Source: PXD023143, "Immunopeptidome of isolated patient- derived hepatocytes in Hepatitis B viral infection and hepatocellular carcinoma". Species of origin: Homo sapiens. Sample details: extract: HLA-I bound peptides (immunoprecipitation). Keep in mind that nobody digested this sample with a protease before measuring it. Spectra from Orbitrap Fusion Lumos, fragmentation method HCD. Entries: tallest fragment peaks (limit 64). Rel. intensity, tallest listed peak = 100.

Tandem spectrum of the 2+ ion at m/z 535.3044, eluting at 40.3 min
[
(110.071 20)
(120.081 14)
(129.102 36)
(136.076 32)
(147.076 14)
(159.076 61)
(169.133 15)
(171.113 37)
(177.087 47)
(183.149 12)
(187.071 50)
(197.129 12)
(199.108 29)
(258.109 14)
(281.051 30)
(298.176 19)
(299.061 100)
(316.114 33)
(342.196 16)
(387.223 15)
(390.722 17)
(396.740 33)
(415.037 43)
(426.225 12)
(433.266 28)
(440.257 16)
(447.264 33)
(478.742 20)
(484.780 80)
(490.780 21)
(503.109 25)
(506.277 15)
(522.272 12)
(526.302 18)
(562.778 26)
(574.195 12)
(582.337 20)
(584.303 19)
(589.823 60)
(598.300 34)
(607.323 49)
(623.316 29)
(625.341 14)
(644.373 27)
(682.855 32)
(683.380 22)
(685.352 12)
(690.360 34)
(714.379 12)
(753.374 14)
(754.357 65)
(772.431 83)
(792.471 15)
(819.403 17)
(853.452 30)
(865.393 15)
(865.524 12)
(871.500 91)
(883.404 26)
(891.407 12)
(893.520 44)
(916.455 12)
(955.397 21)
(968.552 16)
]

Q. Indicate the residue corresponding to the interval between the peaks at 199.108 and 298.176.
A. The interval measures 99.068 and matches valine (V), residue mass 99.068.

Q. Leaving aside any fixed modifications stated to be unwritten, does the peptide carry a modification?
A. No, none to report.

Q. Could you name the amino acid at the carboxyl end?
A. A (alanine).

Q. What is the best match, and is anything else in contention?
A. TPVQRTPLSA, probability 0.99

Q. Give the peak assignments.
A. [(177.087, "y2"), (387.223, "y4"), (644.373, "y6"), (772.431, "y7"), (871.500, "y8"), (968.552, "y9"), (484.780, "y9²⁺"), (199.108, "b2"), (298.176, "b3"), (582.337, "b5"), (683.380, "b6"), (342.196, "b6²⁺"), (390.722, "b7²⁺"), (893.520, "b8"), (447.264, "b8²⁺"), (490.780, "b9²⁺"), (159.076, "y2-H2O"), (171.113, "a2"), (865.524, "a8"), (526.302, "p-H2O²⁺")]
Probable second peptide in the scan: DAEM(+15.99)TTRMV (2+, m/z 535.24): b2 187.071, b3 316.114, y4 506.277, y5 607.323, y6 754.357, y7 883.404